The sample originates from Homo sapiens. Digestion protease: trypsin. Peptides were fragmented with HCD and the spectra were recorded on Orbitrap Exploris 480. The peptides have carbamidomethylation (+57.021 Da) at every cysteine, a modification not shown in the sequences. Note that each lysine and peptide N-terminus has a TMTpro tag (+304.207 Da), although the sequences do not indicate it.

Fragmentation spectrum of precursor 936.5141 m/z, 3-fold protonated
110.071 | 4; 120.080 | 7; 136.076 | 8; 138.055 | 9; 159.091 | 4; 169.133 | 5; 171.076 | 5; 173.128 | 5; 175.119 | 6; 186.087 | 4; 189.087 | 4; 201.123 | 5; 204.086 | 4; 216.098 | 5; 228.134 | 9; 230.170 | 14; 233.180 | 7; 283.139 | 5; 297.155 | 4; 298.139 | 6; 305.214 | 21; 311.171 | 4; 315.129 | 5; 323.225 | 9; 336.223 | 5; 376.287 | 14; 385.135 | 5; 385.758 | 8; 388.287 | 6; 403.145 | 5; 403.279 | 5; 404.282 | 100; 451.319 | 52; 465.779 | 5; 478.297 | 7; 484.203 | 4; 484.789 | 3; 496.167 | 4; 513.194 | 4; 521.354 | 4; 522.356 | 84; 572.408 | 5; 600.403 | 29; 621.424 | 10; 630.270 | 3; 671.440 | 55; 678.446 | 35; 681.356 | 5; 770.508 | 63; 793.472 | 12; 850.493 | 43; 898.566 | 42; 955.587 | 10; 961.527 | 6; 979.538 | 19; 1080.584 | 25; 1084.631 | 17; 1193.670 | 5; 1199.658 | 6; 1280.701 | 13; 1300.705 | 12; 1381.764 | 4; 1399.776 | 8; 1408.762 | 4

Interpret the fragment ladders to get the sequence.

Converting the precursor at m/z 936.5141 (3+) to neutral mass gives 2806.520 Da.

y series from the C-terminal end, starting value H2O + H+ (19.018):
y1 451.319: +432.301 = K(+304.21)
y2 522.356: +71.037 = A
y3 621.424: +99.068 = V
y4 678.446: +57.022 = G
y5 793.472: +115.026 = D
y6 850.493: +57.021 = G
y7 979.538: +129.045 = possibly E
y8 1080.584: +101.046 = T
y9 1193.670: +113.086 = L/I
y10 1280.701: +87.031 = S
y11 1408.762: +128.061 = Q
From the final y ion to the whole peptide (MH+): 1398.77 = residues left unassigned

Take a proton (1.007) as the start and read the b series from the N-terminus:
b1 404.282: +403.275 = V with the terminal +304.21
b3 600.403: +196.121 = a gap, perhaps P + V
b4 671.440: +71.037 = A
b5 770.508: +99.068 = V
b6 898.566: +128.058 = Q
b7 955.587: +57.021 = G
b8 1084.631: +129.044 = E
b9 1199.658: +115.027 = D
b10 1300.705: +101.047 = T
b11 1399.776: +99.071 = V

What the steps support is V[196.121]AVQGEDTVQSLT[129.045]GDGVAK; they leave the rest open. Mass does not tell L from I, so L stands for either.

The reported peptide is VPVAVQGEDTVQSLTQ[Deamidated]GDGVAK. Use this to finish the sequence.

Gap 196.121 -> PV (196.121)
Gap 129.045 -> Q[Deamidated] (129.043)
Peptide mass: 2806.521 Da (calculated).

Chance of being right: 0.99
Identified fragments: 173.13 int. TV-28, 186.09 int. QG, 201.12 int. TV, 216.10 int. QS, 228.13 int. VQ, 305.21 whole tag, 315.13 int. QGE, 376.29 a_1, 403.15 int. GEDT, 404.28 b_1, 451.32 y_1, 522.36 y_2, 572.41 a_3, 600.40 b_3, 621.42 y_3, 671.44 b_4, 678.45 y_4, 770.51 b_5, 793.47 y_5, 850.49 y_6, 898.57 b_6, 955.59 b_7, 961.53 y_7-18, 979.54 y_7, 1080.58 y_8, 1084.63 b_8, 1193.67 y_9, 1199.66 b_9, 1280.70 y_10, 1300.71 b_10, 1381.76 b_11-18, 1399.78 b_11, 1408.76 y_11